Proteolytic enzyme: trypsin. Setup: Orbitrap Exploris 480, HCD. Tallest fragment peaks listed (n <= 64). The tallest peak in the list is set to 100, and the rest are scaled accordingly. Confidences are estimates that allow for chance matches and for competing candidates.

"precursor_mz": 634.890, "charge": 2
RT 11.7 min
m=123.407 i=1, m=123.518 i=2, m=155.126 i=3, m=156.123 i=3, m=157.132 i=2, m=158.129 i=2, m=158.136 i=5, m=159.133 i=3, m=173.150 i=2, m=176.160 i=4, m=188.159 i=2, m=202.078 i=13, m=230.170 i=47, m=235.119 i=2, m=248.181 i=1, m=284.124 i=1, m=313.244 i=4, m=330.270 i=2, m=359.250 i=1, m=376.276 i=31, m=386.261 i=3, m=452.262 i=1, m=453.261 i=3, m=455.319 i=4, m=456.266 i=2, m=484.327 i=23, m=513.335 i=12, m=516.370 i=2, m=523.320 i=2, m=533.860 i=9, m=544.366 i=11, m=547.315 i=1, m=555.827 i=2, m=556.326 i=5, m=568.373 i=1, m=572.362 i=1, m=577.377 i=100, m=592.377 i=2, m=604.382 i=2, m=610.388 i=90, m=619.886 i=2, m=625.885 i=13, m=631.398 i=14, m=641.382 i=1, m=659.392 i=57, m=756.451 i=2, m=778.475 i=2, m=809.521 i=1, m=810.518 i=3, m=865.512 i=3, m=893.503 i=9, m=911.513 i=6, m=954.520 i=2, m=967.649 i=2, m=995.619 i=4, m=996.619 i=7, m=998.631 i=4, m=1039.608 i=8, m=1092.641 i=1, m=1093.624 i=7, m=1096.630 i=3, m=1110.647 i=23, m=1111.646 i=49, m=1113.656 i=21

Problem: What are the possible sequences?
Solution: DSVK[+229.1629]PHK[+229.1629]
Certainty: 0.99

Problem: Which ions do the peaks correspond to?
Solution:
m/z 230.170: cleaved tag
m/z 235.119: PH internal
m/z 284.124: b3-18
m/z 359.250: y1-17
m/z 376.276: y1
m/z 455.319: K[+229.1629]P internal
m/z 484.327: y4^2
m/z 513.335: y2
m/z 533.860: y5^2
m/z 544.366: SVK[+229.1629] internal
m/z 568.373: y6-18^2
m/z 577.377: y6^2
m/z 592.377: y3-18
m/z 610.388: y3
m/z 625.885: precursor-18^2
m/z 631.398: a4
m/z 641.382: b4-18
m/z 659.392: b4
m/z 756.451: b5
m/z 865.512: a6
m/z 893.503: b6
m/z 967.649: y4

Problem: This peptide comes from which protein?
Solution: Elongation factor Tu (tuf, A0A1Z3W546, Chryseobacterium indologenes), residues 306 to 312; the same sequence is also encoded elsewhere (other genes: 1).